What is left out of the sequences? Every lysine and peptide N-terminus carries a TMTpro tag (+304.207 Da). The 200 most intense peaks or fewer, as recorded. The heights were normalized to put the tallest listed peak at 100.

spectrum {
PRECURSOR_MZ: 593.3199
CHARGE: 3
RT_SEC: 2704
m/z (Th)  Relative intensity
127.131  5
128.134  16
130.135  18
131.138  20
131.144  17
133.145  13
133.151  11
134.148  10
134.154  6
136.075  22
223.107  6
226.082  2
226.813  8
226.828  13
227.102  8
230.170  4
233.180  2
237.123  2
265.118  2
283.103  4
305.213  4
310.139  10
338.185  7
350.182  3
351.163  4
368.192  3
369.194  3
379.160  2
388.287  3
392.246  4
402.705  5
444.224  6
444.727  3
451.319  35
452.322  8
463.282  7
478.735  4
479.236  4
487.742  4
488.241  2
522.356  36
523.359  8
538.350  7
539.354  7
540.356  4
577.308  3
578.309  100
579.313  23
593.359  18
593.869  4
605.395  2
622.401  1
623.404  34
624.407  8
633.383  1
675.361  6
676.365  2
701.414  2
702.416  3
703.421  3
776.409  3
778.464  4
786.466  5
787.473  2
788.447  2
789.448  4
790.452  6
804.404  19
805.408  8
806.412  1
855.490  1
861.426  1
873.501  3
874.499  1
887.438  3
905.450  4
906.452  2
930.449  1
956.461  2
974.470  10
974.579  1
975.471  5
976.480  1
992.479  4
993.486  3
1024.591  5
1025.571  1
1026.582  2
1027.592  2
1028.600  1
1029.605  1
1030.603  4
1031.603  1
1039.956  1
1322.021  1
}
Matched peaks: 127.131 -> reporter, 128.134 -> reporter, 130.135 -> reporter, 131.138 -> reporter, 131.144 -> reporter, 133.145 -> reporter, 133.151 -> reporter, 134.148 -> reporter, 134.154 -> reporter, 136.075 -> immonium Y, 227.102 -> internal PE, 237.123 -> internal YT-CO, 265.118 -> internal YT, 305.213 -> whole tag, 392.246 -> b1+, 451.319 -> y1+, 452.322 -> y1+ isotope, 463.282 -> b2+, 522.356 -> y2+, 523.359 -> y2+ isotope, 578.309 -> b3+, 579.313 -> b3+ isotope, 605.395 -> y3-H2O+, 623.404 -> y3+, 624.407 -> y3+ isotope, 675.361 -> b4+, 676.365 -> b4+ isotope, 776.409 -> a5+, 786.466 -> y4+, 787.473 -> y4+ isotope, 804.404 -> b5+, 805.408 -> b5+ isotope, 806.412 -> b5+ 2nd isotope, 855.490 -> y5-H2O+, 873.501 -> y5+, 874.499 -> y5+ isotope, 887.438 -> b6-H2O+, 905.450 -> b6+, 906.452 -> b6+ isotope, 974.470 -> b7-H2O+, 975.471 -> b7-H2O+ isotope, 976.480 -> b7-H2O+ 2nd isotope, 992.479 -> b7+, 993.486 -> b7+ isotope
Possible peptides:
  SADPETSYTAK: high
Chemical formula: C65[13C]14H126N14[15N]4O27
Theoretical neutral mass: 1776.9391 Da
Matched intensity: 72%
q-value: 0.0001
Neutral mass: 1776.938 Da
Order not shown by the fragments: none

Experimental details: The proteins underwent trypsin digestion. Measurements were performed with Orbitrap Fusion Lumos as the instrument.